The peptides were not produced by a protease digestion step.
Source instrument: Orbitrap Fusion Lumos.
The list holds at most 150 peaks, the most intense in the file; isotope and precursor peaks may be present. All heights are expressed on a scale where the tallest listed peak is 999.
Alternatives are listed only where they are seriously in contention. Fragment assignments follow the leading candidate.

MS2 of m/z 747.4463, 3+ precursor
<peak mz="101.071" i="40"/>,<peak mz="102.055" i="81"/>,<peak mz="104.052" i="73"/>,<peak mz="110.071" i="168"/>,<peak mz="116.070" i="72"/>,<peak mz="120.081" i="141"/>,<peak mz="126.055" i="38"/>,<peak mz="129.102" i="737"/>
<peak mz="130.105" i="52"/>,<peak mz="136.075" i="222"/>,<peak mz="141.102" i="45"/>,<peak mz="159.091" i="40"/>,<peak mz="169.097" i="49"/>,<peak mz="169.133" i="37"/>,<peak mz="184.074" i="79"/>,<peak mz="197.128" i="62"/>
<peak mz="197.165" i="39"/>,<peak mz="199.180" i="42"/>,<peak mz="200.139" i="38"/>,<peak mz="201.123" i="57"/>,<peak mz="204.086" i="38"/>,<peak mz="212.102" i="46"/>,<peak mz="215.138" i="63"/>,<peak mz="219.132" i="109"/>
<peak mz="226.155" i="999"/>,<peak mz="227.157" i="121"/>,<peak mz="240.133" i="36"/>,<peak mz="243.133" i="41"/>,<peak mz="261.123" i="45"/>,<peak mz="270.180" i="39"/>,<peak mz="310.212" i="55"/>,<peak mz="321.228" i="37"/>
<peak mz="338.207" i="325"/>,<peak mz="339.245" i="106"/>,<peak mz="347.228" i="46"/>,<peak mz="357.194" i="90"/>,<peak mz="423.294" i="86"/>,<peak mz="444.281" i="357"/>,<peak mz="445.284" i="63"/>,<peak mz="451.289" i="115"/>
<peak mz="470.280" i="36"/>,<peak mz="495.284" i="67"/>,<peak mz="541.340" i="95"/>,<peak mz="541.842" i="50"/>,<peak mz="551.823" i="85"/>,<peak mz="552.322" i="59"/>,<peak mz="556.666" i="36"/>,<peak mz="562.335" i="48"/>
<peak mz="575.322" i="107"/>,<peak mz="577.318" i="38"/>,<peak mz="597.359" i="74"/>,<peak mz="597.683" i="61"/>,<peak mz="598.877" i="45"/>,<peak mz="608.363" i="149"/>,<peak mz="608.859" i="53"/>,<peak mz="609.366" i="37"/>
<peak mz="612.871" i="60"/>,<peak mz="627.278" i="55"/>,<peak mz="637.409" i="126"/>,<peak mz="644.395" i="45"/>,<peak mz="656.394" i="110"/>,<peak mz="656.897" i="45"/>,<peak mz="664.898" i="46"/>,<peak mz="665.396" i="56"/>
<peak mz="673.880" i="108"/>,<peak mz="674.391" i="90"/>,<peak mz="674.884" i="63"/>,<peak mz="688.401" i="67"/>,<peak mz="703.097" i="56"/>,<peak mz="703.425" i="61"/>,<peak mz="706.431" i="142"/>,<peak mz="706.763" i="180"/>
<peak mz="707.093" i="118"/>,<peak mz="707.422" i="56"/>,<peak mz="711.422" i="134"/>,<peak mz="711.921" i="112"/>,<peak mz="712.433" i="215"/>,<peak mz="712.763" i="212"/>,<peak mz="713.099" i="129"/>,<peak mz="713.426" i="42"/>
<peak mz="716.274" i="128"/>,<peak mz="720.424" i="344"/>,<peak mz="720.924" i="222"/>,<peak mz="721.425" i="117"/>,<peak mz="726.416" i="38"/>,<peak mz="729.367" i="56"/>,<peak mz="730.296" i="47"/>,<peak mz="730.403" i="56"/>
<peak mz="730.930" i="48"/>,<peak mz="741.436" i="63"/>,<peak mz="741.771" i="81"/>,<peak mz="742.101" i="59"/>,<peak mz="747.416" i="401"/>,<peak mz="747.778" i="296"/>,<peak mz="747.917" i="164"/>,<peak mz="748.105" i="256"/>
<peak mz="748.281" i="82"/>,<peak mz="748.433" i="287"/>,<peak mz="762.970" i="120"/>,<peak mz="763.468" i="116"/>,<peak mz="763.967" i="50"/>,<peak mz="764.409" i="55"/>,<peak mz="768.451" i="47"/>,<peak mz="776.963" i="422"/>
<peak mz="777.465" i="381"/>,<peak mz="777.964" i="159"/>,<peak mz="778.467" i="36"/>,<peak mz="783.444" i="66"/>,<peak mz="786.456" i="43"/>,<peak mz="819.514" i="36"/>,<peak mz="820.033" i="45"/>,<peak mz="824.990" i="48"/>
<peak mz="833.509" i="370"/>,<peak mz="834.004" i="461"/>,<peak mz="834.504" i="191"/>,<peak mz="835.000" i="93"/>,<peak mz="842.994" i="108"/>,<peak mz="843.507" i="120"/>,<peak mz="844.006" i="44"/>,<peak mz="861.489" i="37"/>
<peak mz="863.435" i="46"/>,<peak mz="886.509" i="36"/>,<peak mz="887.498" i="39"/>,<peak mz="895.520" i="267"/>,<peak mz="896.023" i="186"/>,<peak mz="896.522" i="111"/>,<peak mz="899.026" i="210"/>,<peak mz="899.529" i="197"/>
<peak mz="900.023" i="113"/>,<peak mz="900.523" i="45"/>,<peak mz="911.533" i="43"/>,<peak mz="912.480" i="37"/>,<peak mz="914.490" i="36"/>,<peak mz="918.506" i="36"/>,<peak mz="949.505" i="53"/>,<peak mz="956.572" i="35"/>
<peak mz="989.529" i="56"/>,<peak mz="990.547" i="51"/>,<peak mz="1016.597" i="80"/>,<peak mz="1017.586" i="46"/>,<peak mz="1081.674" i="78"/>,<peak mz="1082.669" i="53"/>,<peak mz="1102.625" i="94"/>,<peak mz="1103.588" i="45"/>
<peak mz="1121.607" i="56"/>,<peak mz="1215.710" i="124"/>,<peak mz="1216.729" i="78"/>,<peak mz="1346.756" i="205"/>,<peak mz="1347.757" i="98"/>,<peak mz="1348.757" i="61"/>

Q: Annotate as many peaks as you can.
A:
m/z 834.004: b15(2+) 13C
m/z 776.963: b14(2+)
m/z 777.465: b14(2+) 13C
m/z 833.509: b15(2+)
m/z 444.281: y4
m/z 720.424: b13(2+)
m/z 338.207: b3
m/z 895.520: y16(2+)
m/z 720.924: b13(2+) 13C
m/z 899.026: b16(2+)
m/z 899.529: b16(2+) 13C
m/z 834.504: b15(2+) 13C2
m/z 896.023: y16(2+) 13C
m/z 110.071: immonium H
m/z 777.964: b14(2+) 13C2
m/z 711.422: b13-H2O(2+)
m/z 721.425: b13(2+) 13C2
m/z 451.289: b4
m/z 900.023: b16(2+) 13C2
m/z 711.921: b13-H2O(2+) 13C
m/z 896.522: y16(2+) 13C2
m/z 656.394: b12(2+)
m/z 219.132: y2
m/z 575.322: y5
m/z 835.000: b15(2+) 13C3
m/z 357.194: int(MPK)
m/z 423.294: a4
m/z 741.771: precursor-H2O(3+) 13C
m/z 1016.597: y9
m/z 104.052: immonium M
m/z 688.401: y6
m/z 445.284: y4 13C
m/z 741.436: precursor-H2O(3+)
m/z 197.128: a2
m/z 612.871: b11(2+)
m/z 742.101: precursor-H2O(3+) 13C2
m/z 201.123: y2-H2O
m/z 310.212: a3
m/z 824.990: b15-NH3(2+)
m/z 768.451: b14-NH3(2+)
m/z 347.228: y3
m/z 656.897: b12(2+) 13C
m/z 900.523: b16(2+) 13C3
m/z 911.533: y8-H2O
m/z 101.071: immonium Q
m/z 577.318: y10(2+)
m/z 726.416: y13(2+)
m/z 886.509: y16-H2O(2+)
m/z 470.280: int(IMPK)
m/z 778.467: b14(2+) 13C3

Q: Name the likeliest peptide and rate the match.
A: [-17.0265]-QLLLPKLINAHSQIIMPKLS [99%]

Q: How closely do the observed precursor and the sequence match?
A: Calculation gives m/z 747.4448, hence an error of +2.0 ppm.

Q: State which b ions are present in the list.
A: b3, b4, b11, b12, b13, b14, b15 and b16.